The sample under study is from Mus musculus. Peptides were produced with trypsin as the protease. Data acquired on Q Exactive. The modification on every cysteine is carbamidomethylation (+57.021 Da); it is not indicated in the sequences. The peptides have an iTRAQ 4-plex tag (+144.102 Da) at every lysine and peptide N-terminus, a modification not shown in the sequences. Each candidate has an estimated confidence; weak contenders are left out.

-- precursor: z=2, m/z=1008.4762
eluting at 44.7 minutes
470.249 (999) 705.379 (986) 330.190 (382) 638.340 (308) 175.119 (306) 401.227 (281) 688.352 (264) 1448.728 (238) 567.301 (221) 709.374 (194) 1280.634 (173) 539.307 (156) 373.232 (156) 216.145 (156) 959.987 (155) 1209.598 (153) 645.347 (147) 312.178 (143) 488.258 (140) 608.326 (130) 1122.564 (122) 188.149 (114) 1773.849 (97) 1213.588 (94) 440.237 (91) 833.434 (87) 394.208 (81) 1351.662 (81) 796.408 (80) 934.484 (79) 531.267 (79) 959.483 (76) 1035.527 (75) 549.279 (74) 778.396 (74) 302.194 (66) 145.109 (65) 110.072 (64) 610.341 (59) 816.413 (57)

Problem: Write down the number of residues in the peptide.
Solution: A total of 19 residues.

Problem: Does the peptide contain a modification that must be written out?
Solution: Yes, specifically phosphorylation on S5.

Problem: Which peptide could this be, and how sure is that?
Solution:
* AGGAS[Phospho]PAASSTTQPPAQHR, probability 99%

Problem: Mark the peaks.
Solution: 110.072 = immonium H; 145.109 = cleaved tag; 175.119 = y1; 188.149 = a1; 216.145 = b1; 302.194 = a3; 312.178 = y2; 330.190 = b3; 373.232 = a4; 394.208 = int. QPPA; 401.227 = b4; 440.237 = y3; 470.249 = b5-H3PO4; 531.267 = int. PPAQH; 567.301 = b6-H3PO4; 608.326 = y5; 638.340 = b7-H3PO4; 688.352 = y6-NH3; 705.379 = y6; 709.374 = b8-H3PO4; 796.408 = b9-H3PO4; 816.413 = y7-NH3; 833.434 = y7; 934.484 = y8; 959.483 = precursor-H3PO4 2+; 959.987 = precursor-H3PO4 2+ isotope; 1035.527 = y9; 1122.564 = y10; 1209.598 = y11; 1213.588 = b13-H3PO4; 1280.634 = y12; 1351.662 = y13; 1448.728 = y14

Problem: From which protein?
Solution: Interferon regulatory factor 2-binding protein 1 (Irf2bp1, Q8R3Y8), residues 449 to 467.

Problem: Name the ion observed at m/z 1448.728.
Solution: m/z 1448.728 is identified as y14, representing the last 14 residues (PAASSTTQPPAQHR), charge 1+.

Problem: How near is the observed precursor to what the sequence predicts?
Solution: The m/z should be 1008.4745 in theory, so the error is +1.7 ppm.